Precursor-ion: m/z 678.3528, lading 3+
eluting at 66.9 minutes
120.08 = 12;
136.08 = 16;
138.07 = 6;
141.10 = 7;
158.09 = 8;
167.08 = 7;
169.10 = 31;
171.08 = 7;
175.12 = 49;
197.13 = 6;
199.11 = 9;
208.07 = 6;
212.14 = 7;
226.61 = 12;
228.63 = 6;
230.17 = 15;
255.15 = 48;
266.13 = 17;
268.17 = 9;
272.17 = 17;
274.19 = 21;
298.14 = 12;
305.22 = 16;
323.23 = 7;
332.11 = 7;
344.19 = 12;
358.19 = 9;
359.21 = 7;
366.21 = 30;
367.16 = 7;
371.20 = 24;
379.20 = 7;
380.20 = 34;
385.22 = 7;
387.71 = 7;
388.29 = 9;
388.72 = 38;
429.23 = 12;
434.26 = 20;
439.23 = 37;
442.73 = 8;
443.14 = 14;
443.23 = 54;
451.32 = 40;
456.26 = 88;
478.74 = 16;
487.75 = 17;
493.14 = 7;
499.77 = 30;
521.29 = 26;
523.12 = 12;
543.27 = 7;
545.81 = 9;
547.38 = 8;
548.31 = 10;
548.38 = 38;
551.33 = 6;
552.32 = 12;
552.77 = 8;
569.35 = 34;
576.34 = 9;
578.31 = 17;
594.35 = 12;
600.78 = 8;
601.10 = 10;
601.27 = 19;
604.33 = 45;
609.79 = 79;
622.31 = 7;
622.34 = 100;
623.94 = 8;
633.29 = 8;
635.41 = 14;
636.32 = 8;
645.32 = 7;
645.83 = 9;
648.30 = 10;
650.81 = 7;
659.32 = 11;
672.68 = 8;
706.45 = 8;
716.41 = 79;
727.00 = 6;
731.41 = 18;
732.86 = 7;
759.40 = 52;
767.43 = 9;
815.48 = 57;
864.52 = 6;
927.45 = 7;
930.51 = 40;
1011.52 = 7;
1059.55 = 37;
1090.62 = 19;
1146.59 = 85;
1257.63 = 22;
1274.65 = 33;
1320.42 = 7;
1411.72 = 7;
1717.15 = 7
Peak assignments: 120.08: imm. F; 158.09: y1-NH3; 175.12: y1; 228.63: y4²⁺; 255.15: y2-NH3; 266.13: internal HQ; 272.17: y2; 305.22: intact tag; 332.11: internal SED; 359.21: y3; 371.20: b4-H2O²⁺; 380.20: b4²⁺; 434.26: b1; 439.23: y4-NH3; 456.26: y4; 478.74: b6-H2O²⁺; 487.75: b6²⁺; 521.29: b2; 543.27: b7-H2O²⁺; 551.33: y5-H2O; 552.32: y5-NH3; 569.35: y5; 594.35: a3; 600.78: b8-H2O²⁺; 601.27: b8-NH3²⁺; 604.33: b3-H2O; 609.79: b8²⁺; 622.34: b3; 659.32: b9²⁺; 672.68: precursor-NH3³⁺; 716.41: y6; 731.41: a4; 732.86: b10²⁺; 759.40: b4; 815.48: y7; 930.51: y8; 1059.55: y9; 1146.59: y10; 1257.63: y11-NH3; 1274.65: y11; 1411.72: y12
Assignment: (tmtpro)-ESTHQSEDVFLPSPR [almost certain]
Modified residues: a TMTpro tag on the N-terminus
Elemental formula: C82[13C]7H138N22[15N]2O30
Monoisotopic mass: 2032.0186 Da
Error: +8.8 ppm
Bonds covered: 14 of 14
Protein match: Rho GTPase-activating protein 5 (Arhgap5, P97393)
Position in protein: 956-970
Observed mass: 2032.037 Da
Residues the ladder does not order: none

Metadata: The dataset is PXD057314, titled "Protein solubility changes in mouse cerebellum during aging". The sample was prepared from Mus musculus. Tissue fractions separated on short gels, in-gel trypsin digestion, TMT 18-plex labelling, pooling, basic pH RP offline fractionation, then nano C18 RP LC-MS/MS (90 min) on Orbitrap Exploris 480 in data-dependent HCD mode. Sample details: run type: fraction series; material: cerebellum; fraction: 42. The digest was prepared with trypsin. How were the spectra acquired? On Orbitrap Exploris 480, using HCD.